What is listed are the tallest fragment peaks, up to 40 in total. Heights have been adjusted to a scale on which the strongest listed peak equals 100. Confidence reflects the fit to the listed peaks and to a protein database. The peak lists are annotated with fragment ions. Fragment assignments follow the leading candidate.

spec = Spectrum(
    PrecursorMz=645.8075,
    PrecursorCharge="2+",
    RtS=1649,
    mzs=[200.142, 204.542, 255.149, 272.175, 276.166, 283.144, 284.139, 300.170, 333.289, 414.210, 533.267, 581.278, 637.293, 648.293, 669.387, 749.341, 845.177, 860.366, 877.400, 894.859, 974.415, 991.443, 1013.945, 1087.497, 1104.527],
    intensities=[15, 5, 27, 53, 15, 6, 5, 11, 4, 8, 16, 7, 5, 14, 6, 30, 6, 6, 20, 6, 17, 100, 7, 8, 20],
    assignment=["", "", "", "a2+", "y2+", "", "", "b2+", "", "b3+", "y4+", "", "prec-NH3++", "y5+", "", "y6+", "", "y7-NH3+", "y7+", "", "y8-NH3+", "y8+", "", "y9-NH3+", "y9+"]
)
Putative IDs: {"WLNQTDQETR": 0.99}
Modified residues: none
Monoisotopic mass: 1289.6000 Da
Error: +0.3 ppm
Matched intensity: 78%
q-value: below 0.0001
Organism: Chaetomium thermophilum
Neutral mass: 1289.600 Da
Residues the ladder does not order: Q7-E8, T9-R10

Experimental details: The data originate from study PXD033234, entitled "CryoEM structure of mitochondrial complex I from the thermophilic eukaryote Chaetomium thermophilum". The sample material stems from Thermochaetoides thermophila. Conditions of this sample: material: purified mitochondrial complex I. Digestion of the proteins employed trypsin. Instrument used: Orbitrap Fusion Lumos. Fragmentation used: HCD.